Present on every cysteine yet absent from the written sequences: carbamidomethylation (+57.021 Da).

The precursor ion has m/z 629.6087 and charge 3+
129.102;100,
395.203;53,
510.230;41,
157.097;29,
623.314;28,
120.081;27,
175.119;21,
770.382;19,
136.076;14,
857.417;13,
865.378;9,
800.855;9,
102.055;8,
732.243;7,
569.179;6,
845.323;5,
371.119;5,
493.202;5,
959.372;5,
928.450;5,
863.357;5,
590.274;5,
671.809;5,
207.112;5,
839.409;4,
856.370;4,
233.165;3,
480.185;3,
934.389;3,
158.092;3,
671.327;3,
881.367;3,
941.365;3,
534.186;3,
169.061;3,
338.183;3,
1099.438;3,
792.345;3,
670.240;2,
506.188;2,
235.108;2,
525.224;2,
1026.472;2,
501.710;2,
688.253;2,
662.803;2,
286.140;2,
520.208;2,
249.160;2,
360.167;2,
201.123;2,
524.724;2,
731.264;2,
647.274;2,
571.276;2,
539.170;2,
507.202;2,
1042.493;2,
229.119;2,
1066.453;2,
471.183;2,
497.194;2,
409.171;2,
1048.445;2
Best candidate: GVEGSDYINASFIDGYR + an aluminium ion in place of three protons (+23.958 Da) (site open)
Confidence: weak, 45%
Other candidates: GVEGSDYINASFLDGYR plus an aluminium ion in place of three protons (+23.958 Da), site not determined (weak, 45%)
These differ only by I and L, which have the same mass.
Neutral mass: 1885.804 Da
Peak labels (top candidate): immonium E at 102.055 | immonium F at 120.081 | a2 at 129.102 | immonium Y at 136.076 | b2 at 157.097 | y1-NH3 at 158.092 | y1 at 175.119 | VE-CO internal at 201.123 | SF-CO internal at 207.112 | VE internal at 229.119 | SF internal at 235.108 | b3 at 286.140 | y2 at 338.183 | y3 at 395.203 | y4-NH3 at 493.202 | y4 at 510.230 | b6 at 569.179 | y5 at 623.314 | b7 at 732.243 | y6 at 770.382 | y14-H2O(2+) at 792.345 | y7-H2O at 839.409 | b8 at 845.323 | y7 at 857.417 | y8 at 928.450 | b9-H2O at 941.365 | b9 at 959.372 | y9 at 1042.493 | b11-H2O at 1099.438

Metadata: Species in the dataset: Mus musculus and Rattus norvegicus. The digesting enzyme was trypsin.